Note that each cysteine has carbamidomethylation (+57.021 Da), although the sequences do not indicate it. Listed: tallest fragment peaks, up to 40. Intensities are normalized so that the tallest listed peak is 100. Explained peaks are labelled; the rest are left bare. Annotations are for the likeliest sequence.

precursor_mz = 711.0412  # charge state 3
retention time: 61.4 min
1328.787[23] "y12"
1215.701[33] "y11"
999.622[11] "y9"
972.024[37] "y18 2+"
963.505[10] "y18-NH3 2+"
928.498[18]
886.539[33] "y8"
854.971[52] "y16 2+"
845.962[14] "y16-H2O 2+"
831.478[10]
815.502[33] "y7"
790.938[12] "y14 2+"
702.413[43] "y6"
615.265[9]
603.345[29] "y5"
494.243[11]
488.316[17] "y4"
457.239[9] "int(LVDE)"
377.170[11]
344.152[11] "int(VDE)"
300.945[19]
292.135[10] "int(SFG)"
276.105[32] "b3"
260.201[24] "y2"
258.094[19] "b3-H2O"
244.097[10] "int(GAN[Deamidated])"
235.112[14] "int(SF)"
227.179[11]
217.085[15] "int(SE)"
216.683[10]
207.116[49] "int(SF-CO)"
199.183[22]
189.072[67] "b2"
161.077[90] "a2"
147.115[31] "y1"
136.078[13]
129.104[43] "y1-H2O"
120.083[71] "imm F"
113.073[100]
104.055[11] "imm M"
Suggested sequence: GMSFGAN[Deamidated]HLSELALVDEVIK, 95%
Modified residues: deamidation on N7 | Error: +16.4 ppm | Explained intensity: 78% | Cleavages seen: 14 of 19 | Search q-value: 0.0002 | From protein: Glutamate-1-semialdehyde 2,1-aminomutase (hemL, A0A1D2KDS5) | Residues: 87-106 | Organism: Brochothrix thermosphacta | Precursor neutral mass: 2130.102 Da | Residues whose order the peaks leave open: G1-M2, G5-A6, N7-H8, S10-E11, E17-V18

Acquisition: Sample conditions: material: bacterial cells; medium: meat simulation medium; time: exponential growth phase. Enzyme: trypsin. Precursors were fragmented using HCD; instrument: Q Exactive HF-X.